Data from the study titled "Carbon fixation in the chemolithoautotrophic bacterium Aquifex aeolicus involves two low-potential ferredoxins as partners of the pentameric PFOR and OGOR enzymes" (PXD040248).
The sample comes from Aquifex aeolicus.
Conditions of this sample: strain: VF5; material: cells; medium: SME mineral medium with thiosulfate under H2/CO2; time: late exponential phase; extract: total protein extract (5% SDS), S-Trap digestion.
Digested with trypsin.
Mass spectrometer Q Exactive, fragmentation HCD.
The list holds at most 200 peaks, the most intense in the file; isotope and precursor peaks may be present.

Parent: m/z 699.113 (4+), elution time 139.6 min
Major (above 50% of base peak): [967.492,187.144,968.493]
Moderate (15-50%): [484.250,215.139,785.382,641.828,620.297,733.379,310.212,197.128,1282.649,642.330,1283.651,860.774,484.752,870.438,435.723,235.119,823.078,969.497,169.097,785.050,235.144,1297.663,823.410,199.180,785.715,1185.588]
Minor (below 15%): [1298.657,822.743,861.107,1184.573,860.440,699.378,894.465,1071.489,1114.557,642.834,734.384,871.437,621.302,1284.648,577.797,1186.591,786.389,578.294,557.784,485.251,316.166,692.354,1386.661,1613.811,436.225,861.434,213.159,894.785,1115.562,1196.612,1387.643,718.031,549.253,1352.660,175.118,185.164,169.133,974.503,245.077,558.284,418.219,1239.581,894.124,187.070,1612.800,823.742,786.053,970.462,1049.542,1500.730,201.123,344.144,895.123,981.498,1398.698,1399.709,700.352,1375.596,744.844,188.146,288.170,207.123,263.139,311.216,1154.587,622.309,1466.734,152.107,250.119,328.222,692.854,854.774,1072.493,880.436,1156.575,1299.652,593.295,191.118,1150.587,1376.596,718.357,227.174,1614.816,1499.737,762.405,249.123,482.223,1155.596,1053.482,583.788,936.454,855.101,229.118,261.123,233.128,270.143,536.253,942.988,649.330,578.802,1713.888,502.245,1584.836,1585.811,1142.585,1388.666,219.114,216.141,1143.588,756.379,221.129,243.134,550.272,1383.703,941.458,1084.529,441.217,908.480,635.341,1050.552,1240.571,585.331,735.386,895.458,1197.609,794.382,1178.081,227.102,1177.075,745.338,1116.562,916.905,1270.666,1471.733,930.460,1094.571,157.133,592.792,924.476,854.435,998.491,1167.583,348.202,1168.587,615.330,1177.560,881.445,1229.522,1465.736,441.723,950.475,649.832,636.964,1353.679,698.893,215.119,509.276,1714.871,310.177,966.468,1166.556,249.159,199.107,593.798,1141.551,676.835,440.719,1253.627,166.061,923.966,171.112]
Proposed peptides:
1) ITLISDRPYFGFTPAFPHLAMGWR, very strong, 99%
Chemical formula: C134H193N33O31S | Matched intensity: 65% | Species: Aquifex aeolicus | Order taken from the database: S5-F12, A20-M21, G22-W23
Interpreted peaks:
175.118	y1
418.219	y3
620.297	y5
733.379	y6
870.438	y7
435.723	y7^2
967.492	y8
484.250	y8^2
1114.557	y9
557.784	y9^2
1185.588	y10
1282.649	y11
641.828	y11^2
1383.703	y12
692.354	y12^2
1177.075	y20^2
785.050	y20^3
822.743	y21^3
860.440	y22^3
894.124	y23^3
215.139	b2
328.222	b3
197.128	b2-18
310.212	b3-18
187.144	a2
169.097	int. PA
171.112	int. TP-28
191.118	int. AF-28
199.107	int. TP
199.180	int. LI-28
201.123	int. IS
207.123	int. PH-28
219.114	int. AF
221.129	int. FT-28
227.174	int. LI
233.128	int. PY-28
235.119	int. PH
249.123	int. FT
261.123	int. PY
270.143	int. TPA
316.166	int. PAF
348.202	int. PHL
188.146	a2 iso1
216.141	b2 iso1
311.216	b3-18 iso1
436.225	y7^2 iso1
484.752	y8^2 iso1
485.251	y8^2 iso2
558.284	y9^2 iso1
621.302	y5 iso1
622.309	y5 iso2
642.330	y11^2 iso1
642.834	y11^2 iso2
692.854	y12^2 iso1
734.384	y6 iso1
735.386	y6 iso2
785.382	y20^3 iso1
785.715	y20^3 iso2
786.053	y20^3 iso3
823.078	y21^3 iso1
823.410	y21^3 iso2
823.742	y21^3 iso3
860.774	y22^3 iso1
861.107	y22^3 iso2
861.434	y22^3 iso3
871.437	y7 iso1
894.465	y23^3 iso1
968.493	y8 iso1
969.497	y8 iso2
1115.562	y9 iso1
1116.562	y9 iso2
1186.591	y10 iso1
1283.651	y11 iso1
1284.648	y11 iso2